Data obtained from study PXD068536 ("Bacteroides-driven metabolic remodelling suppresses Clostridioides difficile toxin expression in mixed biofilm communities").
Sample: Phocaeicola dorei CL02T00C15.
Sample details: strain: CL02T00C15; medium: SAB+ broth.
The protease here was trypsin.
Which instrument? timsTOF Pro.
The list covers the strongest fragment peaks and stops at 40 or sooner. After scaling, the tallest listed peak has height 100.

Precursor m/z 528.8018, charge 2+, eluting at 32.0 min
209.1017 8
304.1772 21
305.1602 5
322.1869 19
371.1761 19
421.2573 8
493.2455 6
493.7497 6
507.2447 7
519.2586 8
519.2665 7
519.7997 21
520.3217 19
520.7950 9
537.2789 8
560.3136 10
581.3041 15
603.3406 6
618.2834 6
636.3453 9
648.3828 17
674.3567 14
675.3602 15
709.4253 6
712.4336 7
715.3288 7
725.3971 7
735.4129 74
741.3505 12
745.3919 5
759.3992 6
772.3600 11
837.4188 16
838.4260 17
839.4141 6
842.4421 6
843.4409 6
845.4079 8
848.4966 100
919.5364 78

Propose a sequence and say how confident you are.
* HALSQVVFR	99%

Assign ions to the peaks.
209.1017 -> b2; 304.1772 -> b3-H2O; 305.1602 -> y2-NH3; 322.1869 -> b3; 421.2573 -> y3; 519.2665 -> b5-H2O; 519.7997 -> precursor-H2O++; 520.3217 -> y4; 537.2789 -> b5; 636.3453 -> b6; 648.3828 -> y5; 735.4129 -> b7; 848.4966 -> y7; 919.5364 -> y8

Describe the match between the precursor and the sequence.
Taking 528.8011 as the calculated m/z, the error equals +1.4 ppm.